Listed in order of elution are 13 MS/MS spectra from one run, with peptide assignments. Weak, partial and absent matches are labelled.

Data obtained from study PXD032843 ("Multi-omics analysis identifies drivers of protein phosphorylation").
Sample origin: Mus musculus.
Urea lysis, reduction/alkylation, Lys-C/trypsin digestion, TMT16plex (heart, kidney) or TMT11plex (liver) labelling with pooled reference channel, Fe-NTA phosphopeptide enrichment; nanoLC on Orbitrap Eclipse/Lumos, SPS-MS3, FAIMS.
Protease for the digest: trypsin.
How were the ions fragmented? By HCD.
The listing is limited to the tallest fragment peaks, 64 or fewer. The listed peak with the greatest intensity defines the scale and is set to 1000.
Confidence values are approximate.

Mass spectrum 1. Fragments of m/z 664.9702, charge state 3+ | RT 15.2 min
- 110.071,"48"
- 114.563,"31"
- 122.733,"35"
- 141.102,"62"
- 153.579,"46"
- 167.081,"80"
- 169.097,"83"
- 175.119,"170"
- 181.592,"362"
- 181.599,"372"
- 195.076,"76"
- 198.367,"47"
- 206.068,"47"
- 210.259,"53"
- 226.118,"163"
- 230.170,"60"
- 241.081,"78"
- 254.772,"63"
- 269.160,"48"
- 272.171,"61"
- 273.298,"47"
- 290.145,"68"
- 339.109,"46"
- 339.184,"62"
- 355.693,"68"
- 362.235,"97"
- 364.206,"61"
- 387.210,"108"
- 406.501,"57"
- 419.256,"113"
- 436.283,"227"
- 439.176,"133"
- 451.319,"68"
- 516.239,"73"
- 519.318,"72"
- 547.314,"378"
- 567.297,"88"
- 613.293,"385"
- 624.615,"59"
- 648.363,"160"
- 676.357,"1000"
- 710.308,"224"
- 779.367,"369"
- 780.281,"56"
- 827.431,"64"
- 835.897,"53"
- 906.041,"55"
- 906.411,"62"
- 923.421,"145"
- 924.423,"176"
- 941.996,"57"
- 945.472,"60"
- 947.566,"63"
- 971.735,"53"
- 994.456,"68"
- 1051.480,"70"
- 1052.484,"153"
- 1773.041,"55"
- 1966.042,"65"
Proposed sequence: (+304.21)-GGQEPAGAGSPS(+79.97)PPEDR
Est. probability: 0.99
Assigned peaks: 141.102 int. PA-28, 169.097 int. PA, 175.119 y1, 226.118 int. PAG, 290.145 y2, 362.235 b1, 419.256 b2, 439.176 y7^2, 516.239 y4, 519.318 a3, 547.314 b3, 613.293 y5, 648.363 a4, 676.357 b4, 779.367 y7-98, 923.421 y9-98, 994.456 y10-98, 1051.480 y11-98

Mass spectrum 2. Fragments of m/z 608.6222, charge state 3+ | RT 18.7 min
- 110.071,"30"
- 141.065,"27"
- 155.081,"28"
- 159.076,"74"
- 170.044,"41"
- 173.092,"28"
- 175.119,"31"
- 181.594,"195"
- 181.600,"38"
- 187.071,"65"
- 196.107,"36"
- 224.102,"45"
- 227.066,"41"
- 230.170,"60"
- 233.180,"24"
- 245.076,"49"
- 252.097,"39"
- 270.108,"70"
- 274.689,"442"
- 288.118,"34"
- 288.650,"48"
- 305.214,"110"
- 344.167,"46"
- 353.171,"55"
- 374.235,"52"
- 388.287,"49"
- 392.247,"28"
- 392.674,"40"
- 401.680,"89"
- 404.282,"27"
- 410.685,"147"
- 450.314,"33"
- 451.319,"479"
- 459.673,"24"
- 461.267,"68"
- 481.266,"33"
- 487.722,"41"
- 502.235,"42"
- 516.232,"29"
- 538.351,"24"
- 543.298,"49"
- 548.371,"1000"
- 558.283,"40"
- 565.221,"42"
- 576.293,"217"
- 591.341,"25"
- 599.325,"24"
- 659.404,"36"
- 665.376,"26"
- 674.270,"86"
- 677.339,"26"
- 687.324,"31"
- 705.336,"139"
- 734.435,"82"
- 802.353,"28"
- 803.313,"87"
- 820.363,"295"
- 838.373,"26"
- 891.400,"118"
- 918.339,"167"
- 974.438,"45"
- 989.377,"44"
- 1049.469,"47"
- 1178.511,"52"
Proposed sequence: (+304.21)-SS(+79.97)DEDATGEPK(+304.21)
Est. probability: 0.80
Next best: (+304.21)-S(+79.97)SDEDATGEPK(+304.21) (0.15)
Too few site-determining ions to place the modification firmly.
Assigned peaks, assuming the first: 141.065 int. TG-18, 155.081 int. AT-18, 159.076 int. TG, 173.092 int. AT, 187.071 int. DA, 227.066 int. DE-18, 245.076 int. DE, 270.108 int. DAT-18, 274.689 y2^2, 288.118 int. DAT, 305.214 intact tag, 392.247 b1, 451.319 y1, 461.267 b2-98, 548.371 y2, 576.293 b3-98, 659.404 y3-18, 674.270 b3, 705.336 b4-98, 734.435 y4, 803.313 b4, 820.363 b5-98, 891.400 b6-98, 918.339 b5, 989.377 b6, 1049.469 b8-98, 1178.511 b9-98

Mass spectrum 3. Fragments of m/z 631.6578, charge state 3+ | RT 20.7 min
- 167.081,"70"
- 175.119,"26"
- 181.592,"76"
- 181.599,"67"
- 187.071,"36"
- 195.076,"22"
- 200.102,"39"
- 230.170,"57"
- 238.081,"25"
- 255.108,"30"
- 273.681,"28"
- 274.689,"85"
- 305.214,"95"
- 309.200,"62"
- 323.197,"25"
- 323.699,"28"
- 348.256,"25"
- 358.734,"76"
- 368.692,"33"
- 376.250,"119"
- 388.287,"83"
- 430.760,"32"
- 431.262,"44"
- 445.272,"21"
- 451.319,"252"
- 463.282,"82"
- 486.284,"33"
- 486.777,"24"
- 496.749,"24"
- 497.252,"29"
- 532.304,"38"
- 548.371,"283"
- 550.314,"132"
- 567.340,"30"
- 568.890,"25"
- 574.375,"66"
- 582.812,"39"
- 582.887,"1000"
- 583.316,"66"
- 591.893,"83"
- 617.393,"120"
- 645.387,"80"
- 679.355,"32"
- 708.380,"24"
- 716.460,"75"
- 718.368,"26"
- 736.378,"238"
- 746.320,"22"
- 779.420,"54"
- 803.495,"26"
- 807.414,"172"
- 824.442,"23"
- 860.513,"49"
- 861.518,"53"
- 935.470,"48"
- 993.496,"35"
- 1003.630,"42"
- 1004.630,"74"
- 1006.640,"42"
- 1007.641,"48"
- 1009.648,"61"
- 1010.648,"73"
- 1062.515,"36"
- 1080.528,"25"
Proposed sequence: (+304.21)-ASSEGAQGSVS(+79.97)PK(+304.21)
Est. probability: 0.99
Assigned peaks: 187.071 int. EG, 200.102 int. AQ, 274.689 y2^2, 305.214 intact tag, 309.200 y3-98^2, 348.256 a1, 358.734 y4-98^2, 376.250 b1, 430.760 y6-98^2, 445.272 b2-18, 451.319 y1, 463.282 b2, 532.304 b3-18, 548.371 y2, 550.314 b3, 617.393 y3-98, 679.355 b4, 708.380 a5, 716.460 y4-98, 718.368 b5-18, 736.378 b5, 779.420 a6, 803.495 y5-98, 807.414 b6, 860.513 y6-98, 861.518 y6-98 13C, 935.470 b7

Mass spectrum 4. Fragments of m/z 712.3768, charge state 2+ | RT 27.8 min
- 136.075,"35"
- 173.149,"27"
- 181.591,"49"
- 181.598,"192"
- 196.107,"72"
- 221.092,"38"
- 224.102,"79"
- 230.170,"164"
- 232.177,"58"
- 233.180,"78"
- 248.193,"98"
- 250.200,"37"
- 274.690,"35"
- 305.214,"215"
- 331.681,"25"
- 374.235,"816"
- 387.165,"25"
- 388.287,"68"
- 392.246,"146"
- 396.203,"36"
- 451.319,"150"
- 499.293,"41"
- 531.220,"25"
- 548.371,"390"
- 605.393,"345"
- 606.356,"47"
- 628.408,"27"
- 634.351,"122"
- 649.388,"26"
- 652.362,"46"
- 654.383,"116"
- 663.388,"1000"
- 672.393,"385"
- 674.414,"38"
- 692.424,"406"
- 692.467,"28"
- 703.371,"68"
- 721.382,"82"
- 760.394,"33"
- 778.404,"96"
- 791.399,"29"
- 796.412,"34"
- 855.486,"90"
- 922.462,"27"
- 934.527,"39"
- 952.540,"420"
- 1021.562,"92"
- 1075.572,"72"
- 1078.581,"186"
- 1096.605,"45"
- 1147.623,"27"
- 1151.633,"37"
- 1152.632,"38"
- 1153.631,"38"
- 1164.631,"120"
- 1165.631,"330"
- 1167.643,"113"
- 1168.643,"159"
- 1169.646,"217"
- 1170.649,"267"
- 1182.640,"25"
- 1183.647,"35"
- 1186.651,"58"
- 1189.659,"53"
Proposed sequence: (+304.21)-S(+79.97)PYSGPK(+304.21)
Est. probability: 0.99
Assigned peaks: 136.075 imm Y, 305.214 intact tag, 451.319 y1, 548.371 y2, 605.393 y3, 634.351 b3-98, 663.388 parent-98^2, 674.414 y4-18, 692.424 y4, 703.371 parent-18^2, 721.382 b4-98, 778.404 b5-98, 855.486 y5, 934.527 y6-18, 952.540 y6

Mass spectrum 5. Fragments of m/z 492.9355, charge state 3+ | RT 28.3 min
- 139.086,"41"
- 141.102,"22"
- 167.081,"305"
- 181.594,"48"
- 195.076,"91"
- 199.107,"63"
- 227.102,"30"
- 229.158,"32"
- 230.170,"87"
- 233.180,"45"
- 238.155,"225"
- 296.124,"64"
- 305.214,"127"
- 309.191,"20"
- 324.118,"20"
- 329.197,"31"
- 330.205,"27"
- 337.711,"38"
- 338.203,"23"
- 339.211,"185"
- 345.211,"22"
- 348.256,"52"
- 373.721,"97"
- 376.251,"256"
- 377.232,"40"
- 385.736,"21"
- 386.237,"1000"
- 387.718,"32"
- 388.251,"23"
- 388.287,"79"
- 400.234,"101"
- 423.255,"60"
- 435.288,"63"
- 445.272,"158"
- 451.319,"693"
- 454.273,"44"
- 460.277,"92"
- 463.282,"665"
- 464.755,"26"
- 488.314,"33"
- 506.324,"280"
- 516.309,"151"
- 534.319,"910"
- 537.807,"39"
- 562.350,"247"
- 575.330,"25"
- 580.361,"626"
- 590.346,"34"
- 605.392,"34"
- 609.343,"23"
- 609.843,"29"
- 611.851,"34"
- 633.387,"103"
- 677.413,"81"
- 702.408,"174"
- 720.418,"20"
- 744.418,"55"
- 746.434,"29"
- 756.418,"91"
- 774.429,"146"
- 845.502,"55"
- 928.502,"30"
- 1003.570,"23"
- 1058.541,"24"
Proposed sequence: (+304.21)-ASAVS(+79.97)PEK(+304.21)
Est. probability: 0.99
Assigned peaks: 199.107 int. PE-28, 227.102 int. PE, 305.214 intact tag, 330.205 y3-18^2, 339.211 y3^2, 348.256 a1, 373.721 y4-98^2, 376.251 b1, 423.255 y5-98^2, 435.288 a2, 445.272 b2-18, 451.319 y1, 460.277 parent-98^3, 463.282 b2, 506.324 a3, 516.309 b3-18, 534.319 b3, 562.350 y2-18, 580.361 y2, 605.392 a4, 633.387 b4, 677.413 y3, 702.408 b5-98, 746.434 y4-98, 845.502 y5-98, 928.502 b7-98, 1003.570 y7-98

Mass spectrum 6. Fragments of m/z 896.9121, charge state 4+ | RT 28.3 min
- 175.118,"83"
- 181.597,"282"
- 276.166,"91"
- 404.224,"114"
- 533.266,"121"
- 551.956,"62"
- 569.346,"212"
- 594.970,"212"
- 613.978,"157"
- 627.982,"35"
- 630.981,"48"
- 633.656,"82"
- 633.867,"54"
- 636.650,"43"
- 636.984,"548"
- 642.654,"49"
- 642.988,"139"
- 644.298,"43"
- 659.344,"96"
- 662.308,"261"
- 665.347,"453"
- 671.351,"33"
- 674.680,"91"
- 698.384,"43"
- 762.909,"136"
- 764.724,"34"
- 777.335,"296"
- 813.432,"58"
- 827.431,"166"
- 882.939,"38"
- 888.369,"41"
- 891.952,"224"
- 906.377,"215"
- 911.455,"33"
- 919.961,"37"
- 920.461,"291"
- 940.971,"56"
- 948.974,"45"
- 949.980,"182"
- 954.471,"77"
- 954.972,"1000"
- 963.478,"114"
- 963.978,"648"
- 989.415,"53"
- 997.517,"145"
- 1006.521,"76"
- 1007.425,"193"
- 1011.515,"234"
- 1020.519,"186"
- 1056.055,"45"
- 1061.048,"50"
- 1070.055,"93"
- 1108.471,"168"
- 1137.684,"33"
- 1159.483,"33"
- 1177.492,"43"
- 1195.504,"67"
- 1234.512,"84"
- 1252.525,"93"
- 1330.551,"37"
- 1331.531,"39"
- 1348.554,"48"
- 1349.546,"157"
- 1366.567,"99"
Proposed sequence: (+304.21)-K(+304.21)REDEEEEEGS(+79.97)IVNGSTTEDEEQTR
Est. probability: 0.95
Assigned peaks: 175.118 y1, 276.166 y2, 404.224 y3, 533.266 y4, 551.956 b8^3, 569.346 b4^2, 594.970 b9^3, 613.978 b10^3, 633.867 b5^2, 644.298 y5-18, 662.308 y5, 698.384 b6^2, 762.909 b7^2, 777.335 y6, 827.431 b8^2, 882.939 b9-18^2, 888.369 y7-18, 891.952 b9^2, 906.377 y7, 911.455 b10-18^2, 920.461 b10^2, 954.972 b11-98^2, 989.415 y8-18, 1007.425 y8, 1011.515 b12-98^2, 1061.048 b13-98^2, 1108.471 y9, 1137.684 b4, 1177.492 y10-18, 1195.504 y10, 1234.512 y11-18, 1252.525 y11, 1348.554 y12-18, 1349.546 y12-17, 1366.567 y12

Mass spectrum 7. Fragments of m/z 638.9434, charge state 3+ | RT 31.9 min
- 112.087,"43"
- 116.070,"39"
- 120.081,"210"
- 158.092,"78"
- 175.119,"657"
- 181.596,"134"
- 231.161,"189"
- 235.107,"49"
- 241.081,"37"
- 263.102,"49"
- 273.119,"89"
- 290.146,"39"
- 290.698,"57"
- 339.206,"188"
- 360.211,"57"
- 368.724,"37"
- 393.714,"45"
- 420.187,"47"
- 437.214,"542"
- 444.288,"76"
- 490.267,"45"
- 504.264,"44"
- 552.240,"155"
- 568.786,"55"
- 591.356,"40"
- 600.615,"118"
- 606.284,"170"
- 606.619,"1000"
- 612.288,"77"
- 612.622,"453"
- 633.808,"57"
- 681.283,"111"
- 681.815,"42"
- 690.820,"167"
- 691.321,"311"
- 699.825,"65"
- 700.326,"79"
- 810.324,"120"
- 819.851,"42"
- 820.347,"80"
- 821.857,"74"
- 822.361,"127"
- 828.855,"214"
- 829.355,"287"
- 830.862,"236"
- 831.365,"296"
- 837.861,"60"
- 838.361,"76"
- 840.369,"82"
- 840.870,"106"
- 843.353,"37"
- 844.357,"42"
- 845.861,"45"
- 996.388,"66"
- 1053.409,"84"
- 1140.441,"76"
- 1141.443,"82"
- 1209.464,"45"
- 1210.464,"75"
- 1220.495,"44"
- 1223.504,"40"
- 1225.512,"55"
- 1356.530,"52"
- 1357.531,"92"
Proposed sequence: (+304.21)-RFS(+79.97)SGGEEEDFDR
Est. probability: 0.99
Assigned peaks: 112.087 imm R-17, 120.081 imm F, 158.092 y1-17, 175.119 y1, 231.161 b1^2, 273.119 y2-17, 290.146 y2, 339.206 b3-98^2, 420.187 y3-17, 437.214 y3, 504.264 b7-98^2, 552.240 y4, 568.786 b8-98^2, 591.356 b2-17, 606.284 parent-98^3, 681.283 y5, 690.820 b10-98^2, 810.324 y6, 996.388 y8, 1053.409 y9, 1140.441 y10, 1141.443 y10 13C, 1209.464 y11-98, 1356.530 y12-98

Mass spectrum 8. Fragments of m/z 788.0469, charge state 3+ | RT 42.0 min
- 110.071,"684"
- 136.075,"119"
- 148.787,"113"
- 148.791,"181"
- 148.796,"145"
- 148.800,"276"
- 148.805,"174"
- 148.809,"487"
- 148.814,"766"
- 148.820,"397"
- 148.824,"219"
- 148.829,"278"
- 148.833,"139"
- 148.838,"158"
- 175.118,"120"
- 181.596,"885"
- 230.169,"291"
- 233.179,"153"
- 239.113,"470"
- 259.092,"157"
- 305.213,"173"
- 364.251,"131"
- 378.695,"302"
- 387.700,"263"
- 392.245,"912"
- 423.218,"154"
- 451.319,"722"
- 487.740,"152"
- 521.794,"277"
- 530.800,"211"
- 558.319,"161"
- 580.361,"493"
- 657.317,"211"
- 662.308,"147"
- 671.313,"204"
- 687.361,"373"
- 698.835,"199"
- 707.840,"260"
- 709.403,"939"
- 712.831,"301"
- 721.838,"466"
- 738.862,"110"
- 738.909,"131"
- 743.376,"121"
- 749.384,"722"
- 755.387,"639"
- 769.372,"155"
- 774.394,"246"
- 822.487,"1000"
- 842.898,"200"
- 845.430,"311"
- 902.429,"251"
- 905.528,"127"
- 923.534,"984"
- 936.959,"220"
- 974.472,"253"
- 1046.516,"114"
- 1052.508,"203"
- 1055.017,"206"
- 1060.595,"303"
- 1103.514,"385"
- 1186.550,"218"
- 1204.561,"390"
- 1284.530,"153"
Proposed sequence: (+304.21)-SPS(+79.97)ESAEETHTLEEK(+304.21)
Est. probability: 0.65
Next best: (+304.21)-SPSES(+79.97)AEETHTLEEK(+304.21) (0.30); (+304.21)-S(+79.97)PSESAEETHTLEEK(+304.21) (0.05)
Too few site-determining ions to place the modification firmly.
Assigned peaks, assuming the first: 110.071 imm H, 239.113 int. TH, 259.092 int. EE, 305.213 intact tag, 364.251 a1, 392.245 b1, 451.319 y1, 521.794 y6-18^2, 530.800 y6^2, 558.319 b3-98, 580.361 y2, 671.313 b10-98^2, 687.361 b4-98, 709.403 y3, 721.838 b11-98^2, 755.387 parent-98^3, 774.394 b5-98, 822.487 y4, 842.898 b13-98^2, 845.430 b6-98, 905.528 y5-18, 923.534 y5, 936.959 y14-98^2, 974.472 b7-98, 1060.595 y6, 1103.514 b8-98, 1204.561 b9-98, 1284.530 b9-18

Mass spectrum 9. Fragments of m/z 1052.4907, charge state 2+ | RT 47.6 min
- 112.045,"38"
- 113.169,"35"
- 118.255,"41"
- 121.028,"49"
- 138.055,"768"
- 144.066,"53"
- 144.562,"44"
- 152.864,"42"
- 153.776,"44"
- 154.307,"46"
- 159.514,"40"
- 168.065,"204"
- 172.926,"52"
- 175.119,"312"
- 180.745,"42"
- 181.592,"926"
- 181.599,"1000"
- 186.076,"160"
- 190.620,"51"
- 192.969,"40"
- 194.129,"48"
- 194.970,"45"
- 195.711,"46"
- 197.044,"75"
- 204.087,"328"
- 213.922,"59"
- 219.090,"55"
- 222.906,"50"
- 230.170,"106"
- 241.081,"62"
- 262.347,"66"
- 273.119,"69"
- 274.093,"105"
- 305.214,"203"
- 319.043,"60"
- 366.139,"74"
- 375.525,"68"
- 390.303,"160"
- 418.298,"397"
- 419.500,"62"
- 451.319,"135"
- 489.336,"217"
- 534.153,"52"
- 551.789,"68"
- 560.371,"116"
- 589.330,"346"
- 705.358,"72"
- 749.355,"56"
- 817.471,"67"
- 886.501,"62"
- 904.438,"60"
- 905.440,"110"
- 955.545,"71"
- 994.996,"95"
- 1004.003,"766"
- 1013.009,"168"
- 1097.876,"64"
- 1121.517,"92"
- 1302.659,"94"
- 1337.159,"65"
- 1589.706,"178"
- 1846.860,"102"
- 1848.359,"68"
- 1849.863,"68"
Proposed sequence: (+304.21)-LAAQES(+79.97)SEAEDVTVDR
Est. probability: 0.70
Next best: (+304.21)-LAAQESS(+79.97)EAEDVTVDR (0.25)
Too few site-determining ions to place the modification firmly.
Assigned peaks, assuming the first: 175.119 y1, 273.119 y2-17, 305.214 intact tag, 390.303 a1, 418.298 b1, 489.336 b2, 560.371 b3, 589.330 y5, 817.471 b5, 886.501 b6-98, 904.438 y8, 1302.659 b10-98

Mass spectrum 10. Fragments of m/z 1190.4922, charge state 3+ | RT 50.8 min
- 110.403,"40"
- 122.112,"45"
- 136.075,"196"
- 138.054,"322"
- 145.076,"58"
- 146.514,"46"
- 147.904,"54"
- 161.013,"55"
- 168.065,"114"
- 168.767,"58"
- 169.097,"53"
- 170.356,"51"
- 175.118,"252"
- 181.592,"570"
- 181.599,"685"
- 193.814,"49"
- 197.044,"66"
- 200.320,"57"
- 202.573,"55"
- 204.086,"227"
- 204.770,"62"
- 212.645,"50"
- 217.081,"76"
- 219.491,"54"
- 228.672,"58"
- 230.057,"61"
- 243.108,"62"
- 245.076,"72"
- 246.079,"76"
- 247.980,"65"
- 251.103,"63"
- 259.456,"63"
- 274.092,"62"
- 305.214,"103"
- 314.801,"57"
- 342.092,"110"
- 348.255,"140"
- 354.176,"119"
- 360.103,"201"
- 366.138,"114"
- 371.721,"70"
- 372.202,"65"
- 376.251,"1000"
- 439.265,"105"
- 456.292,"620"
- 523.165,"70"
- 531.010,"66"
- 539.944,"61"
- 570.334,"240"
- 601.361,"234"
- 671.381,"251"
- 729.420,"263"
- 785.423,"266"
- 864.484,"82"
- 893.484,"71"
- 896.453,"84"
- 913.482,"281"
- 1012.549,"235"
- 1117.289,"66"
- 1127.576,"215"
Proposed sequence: (+304.21)-APQQYS(+79.97)EDEDDYEDEDEDVQNTNPAIR
Est. probability: 0.70
Next best: (+304.21)-APQQY(+79.97)SEDEDDYEDEDEDVQNTNPAIR (0.15)
Too few site-determining ions to place the modification firmly.
Assigned peaks, assuming the first: 136.075 imm Y, 169.097 int. PA, 175.118 y1, 217.081 int. ED-28, 243.108 int. QN, 245.076 int. ED, 305.214 intact tag, 342.092 int. DED-18, 348.255 a1, 354.176 int. PQQ, 360.103 int. DED, 376.251 b1, 439.265 y4-17, 456.292 y4, 523.165 int. EDDY, 570.334 y5, 601.361 b3, 671.381 y6, 729.420 b4, 785.423 y7, 896.453 y8-17, 913.482 y8, 1012.549 y9, 1127.576 y10

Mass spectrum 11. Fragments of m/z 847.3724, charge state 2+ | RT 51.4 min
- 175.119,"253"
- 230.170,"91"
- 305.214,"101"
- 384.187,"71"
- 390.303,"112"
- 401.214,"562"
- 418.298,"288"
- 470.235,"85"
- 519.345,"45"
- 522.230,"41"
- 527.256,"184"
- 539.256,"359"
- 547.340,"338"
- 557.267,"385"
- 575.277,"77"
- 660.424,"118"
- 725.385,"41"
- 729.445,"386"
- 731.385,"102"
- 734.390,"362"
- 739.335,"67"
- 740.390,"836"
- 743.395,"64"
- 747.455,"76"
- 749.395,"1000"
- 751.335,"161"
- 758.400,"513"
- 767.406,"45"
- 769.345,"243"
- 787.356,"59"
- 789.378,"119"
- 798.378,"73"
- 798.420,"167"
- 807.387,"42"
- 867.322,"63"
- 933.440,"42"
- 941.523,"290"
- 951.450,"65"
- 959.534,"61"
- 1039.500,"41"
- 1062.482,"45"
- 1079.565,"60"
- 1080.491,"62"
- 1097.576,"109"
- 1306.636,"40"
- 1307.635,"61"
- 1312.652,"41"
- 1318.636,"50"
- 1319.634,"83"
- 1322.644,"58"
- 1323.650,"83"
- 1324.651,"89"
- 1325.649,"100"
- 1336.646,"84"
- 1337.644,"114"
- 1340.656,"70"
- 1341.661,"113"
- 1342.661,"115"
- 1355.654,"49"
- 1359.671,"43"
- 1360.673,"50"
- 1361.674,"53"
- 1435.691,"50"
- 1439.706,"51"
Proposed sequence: (+304.21)-LEIS(+79.97)PDSS(+79.97)PER
Est. probability: 0.98
Assigned peaks: 175.119 y1, 305.214 intact tag, 384.187 y3-17, 390.303 a1, 401.214 y3, 418.298 b1, 470.235 y4-98, 519.345 a2, 547.340 b2, 557.267 y5-98, 660.424 b3, 729.445 b4-98, 769.345 y7-98, 798.378 parent-98^2, 867.322 y7, 941.523 b6-98, 1039.500 b6

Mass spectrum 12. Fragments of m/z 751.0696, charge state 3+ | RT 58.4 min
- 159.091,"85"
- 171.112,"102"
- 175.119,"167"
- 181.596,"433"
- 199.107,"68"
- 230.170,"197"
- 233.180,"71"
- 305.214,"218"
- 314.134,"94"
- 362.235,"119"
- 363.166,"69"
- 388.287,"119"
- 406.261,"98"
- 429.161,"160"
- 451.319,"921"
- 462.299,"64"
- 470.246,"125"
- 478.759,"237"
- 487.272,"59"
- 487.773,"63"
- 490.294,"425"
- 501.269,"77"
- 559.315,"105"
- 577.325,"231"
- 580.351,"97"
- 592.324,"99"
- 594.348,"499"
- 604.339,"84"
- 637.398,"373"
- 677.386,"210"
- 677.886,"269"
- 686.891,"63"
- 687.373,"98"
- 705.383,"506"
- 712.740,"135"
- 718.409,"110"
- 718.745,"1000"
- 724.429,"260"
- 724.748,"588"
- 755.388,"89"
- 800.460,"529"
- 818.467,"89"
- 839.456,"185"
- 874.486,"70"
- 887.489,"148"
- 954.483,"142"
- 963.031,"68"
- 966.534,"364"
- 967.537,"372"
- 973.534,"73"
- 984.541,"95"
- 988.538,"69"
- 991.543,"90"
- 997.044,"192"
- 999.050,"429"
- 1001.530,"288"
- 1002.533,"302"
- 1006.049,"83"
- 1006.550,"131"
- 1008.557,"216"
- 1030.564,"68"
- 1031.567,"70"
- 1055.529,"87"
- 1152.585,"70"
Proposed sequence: (+304.21)-TGEYK(+304.21)PS(+79.97)PVNTLTR
Est. probability: 0.99
Assigned peaks: 175.119 y1, 305.214 intact tag, 406.261 b1, 490.294 y4, 592.324 b3, 594.348 b5^2, 604.339 y5, 677.386 b7-98^2, 677.886 b7-98^2 13C, 718.409 parent-98^3, 755.388 b4, 800.460 y7, 874.486 y13-98^2, 966.534 y9-98, 967.537 y9-98 13C

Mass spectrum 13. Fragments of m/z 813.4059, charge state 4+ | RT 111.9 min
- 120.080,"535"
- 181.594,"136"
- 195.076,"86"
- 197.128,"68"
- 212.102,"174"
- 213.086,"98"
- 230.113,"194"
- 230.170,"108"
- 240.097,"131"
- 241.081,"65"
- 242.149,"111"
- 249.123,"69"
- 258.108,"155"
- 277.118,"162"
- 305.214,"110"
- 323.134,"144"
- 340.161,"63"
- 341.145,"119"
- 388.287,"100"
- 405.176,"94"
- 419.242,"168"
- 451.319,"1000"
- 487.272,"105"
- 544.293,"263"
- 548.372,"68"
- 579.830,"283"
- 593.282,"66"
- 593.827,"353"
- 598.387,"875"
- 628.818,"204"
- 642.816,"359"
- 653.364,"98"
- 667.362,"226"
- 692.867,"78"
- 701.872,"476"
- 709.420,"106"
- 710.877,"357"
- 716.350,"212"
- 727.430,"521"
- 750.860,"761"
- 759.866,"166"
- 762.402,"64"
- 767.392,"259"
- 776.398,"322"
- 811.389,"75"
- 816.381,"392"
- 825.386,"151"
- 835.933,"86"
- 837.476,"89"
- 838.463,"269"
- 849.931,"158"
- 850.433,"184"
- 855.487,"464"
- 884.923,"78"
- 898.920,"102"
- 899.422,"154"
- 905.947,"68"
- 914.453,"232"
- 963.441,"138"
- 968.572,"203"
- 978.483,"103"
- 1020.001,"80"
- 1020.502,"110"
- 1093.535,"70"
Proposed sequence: (+304.21)-RIEGGSS(+79.97)NVFSMFEQTQIQEFK(+304.21)
Est. probability: 0.50
Next best: (+304.21)-RIEGGS(+79.97)SNVFSMFEQTQIQEFK(+304.21) (0.45)
Too few site-determining ions to place the modification firmly.
Assigned peaks, assuming the first: 120.080 imm F, 212.102 int. QT-18, 230.113 int. QT, 240.097 int. EQ-18, 242.149 int. QI, 249.123 int. FE-28, 258.108 int. EQ, 277.118 int. FE, 305.214 intact tag, 405.176 int. FEQ, 419.242 y4-18^2, 451.319 y1, 487.272 b7-98^2, 544.293 b8-98^2, 593.282 b8^2, 593.827 b9-98^2, 598.387 y2, 642.816 b9^2, 667.362 b10-98^2, 709.420 y3-18, 710.877 b11-98^2, 716.350 b10^2, 727.430 y3, 750.860 b11-18^2, 759.866 b11^2, 776.398 b12-98^2, 816.381 b12-18^2, 825.386 b12^2, 837.476 y4-18, 838.463 y4-17, 849.931 b13-98^2, 850.433 b13-98^2 13C, 855.487 y4, 898.920 b13^2, 899.422 b13^2 13C, 914.453 b14-98^2, 963.441 b14^2, 968.572 y5, 978.483 b15-98^2